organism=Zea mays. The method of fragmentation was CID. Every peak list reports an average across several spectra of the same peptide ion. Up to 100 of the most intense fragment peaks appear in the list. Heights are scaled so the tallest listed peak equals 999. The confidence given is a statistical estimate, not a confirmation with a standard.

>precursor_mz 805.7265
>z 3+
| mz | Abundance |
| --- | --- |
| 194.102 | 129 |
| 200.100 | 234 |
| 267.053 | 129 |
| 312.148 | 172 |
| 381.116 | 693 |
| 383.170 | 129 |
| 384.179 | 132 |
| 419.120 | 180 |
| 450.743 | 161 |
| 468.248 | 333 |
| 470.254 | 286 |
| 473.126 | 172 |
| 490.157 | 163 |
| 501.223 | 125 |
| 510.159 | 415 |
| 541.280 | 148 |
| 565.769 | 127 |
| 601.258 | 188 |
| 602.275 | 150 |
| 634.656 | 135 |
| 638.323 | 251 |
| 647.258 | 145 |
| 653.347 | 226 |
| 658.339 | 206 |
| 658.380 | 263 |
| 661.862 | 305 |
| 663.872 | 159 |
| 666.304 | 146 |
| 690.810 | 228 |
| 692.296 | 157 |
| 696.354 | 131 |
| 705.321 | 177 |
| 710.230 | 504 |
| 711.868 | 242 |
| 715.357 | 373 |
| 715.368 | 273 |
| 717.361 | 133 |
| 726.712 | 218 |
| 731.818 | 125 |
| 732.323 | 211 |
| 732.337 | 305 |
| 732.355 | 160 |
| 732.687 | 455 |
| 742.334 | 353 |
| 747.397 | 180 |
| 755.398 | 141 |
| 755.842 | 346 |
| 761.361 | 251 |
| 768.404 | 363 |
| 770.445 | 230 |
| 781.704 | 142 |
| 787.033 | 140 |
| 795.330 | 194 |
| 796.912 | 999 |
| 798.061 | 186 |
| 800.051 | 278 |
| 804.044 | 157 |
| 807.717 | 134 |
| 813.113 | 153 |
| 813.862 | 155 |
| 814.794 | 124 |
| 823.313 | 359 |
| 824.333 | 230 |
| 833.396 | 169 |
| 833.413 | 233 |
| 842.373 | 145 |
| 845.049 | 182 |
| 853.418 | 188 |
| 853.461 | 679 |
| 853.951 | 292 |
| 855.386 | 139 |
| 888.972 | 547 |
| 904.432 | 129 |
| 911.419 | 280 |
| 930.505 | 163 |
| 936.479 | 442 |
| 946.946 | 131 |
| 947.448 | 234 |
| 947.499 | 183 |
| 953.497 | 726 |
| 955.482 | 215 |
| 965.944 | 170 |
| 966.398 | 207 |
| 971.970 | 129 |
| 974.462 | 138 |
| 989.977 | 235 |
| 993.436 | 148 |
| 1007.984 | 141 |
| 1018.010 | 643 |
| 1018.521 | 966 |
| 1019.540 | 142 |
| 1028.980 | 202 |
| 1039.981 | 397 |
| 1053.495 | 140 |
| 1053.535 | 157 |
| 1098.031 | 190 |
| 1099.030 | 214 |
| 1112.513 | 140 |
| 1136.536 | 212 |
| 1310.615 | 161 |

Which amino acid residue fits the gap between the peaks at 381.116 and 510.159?
The residue mass of glutamate (E) is 129.043, which matches the gap of 129.043.

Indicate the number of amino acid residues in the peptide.
21 residues.

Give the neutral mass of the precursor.
2414.158 Da; that is (m/z − 1.00728) times 3.

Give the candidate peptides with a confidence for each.
GYC(cam)EEALGLFTDLIHLDPSHK (high)

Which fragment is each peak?
y14++ at 796.912, y18++ isotope at 1018.521, y17++ at 953.497, b3+ at 381.116, y15++ at 853.461, y18++ at 1018.010, y16++ at 888.972, b6+ at 710.230, b4+ at 510.159, y13++ at 768.404, b7+ at 823.313, y4+ at 468.248, y15++ isotope at 853.951, parent-NH3+++ at 800.051, y11++ at 638.323, y12++ at 711.868, y7+ at 833.413, a7+ at 795.330, y19++ at 1098.031, int. C(cam)EE at 419.120, int. C(cam)EEA at 490.157, y19+++ at 732.355, b9+ at 993.436, b17++ at 974.462, y6+ at 696.354